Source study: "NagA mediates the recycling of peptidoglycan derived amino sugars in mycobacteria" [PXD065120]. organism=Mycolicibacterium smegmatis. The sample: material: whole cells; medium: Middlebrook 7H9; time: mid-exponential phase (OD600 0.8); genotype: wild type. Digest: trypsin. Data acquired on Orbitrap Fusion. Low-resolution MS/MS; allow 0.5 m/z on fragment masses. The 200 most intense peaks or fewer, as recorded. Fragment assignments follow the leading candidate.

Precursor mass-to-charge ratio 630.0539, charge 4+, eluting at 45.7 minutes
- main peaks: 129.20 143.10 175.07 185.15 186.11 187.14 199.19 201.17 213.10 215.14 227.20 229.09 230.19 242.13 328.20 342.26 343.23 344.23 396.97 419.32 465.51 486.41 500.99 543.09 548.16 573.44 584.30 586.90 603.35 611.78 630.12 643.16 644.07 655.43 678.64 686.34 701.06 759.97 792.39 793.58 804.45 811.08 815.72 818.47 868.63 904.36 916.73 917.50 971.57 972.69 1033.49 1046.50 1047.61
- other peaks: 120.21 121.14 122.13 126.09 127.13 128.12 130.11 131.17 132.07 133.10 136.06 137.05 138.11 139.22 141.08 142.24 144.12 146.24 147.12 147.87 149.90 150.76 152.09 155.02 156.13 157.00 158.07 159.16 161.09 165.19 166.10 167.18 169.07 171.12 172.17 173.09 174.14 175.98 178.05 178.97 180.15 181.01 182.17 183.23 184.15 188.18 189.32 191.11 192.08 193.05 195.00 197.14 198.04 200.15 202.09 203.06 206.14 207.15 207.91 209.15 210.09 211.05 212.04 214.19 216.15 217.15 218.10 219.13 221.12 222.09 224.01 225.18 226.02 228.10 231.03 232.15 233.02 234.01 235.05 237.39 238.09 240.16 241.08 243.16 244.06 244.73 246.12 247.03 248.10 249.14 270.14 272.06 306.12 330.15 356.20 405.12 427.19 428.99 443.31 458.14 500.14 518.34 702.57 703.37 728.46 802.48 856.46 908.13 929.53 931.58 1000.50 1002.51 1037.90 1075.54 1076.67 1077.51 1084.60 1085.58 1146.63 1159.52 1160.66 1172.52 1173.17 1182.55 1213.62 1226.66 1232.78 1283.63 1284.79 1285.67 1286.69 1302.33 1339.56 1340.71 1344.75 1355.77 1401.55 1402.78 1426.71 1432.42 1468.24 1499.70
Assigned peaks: 175.07 = y1, 306.12 = y2, 419.32 = y3, 518.34 = y4, 655.43 = y5, 328.20 = y5++, 792.39 = y6, 396.97 = y6++, 929.53 = y7, 465.51 = y7++, 500.99 = y8++, 1172.52 = y10, 586.90 = y10++, 1285.67 = y11, 643.16 = y11++, 701.06 = y12++, 811.08 = y14++, 868.63 = y15++, 916.73 = y16++, 611.78 = y16+++, 1037.90 = y19++, 215.14 = b2, 443.31 = b4, 500.14 = b5, 197.14 = b2-H2O, 187.14 = a2, 1000.50 = y8 or b19++, 136.06 = immonium Y, 1286.69 = y11 iso1
Best match: TLEVGGQPDGYDIGDAHHHVLMR, probability 99%
Molecular formula: C108H165N33O35S; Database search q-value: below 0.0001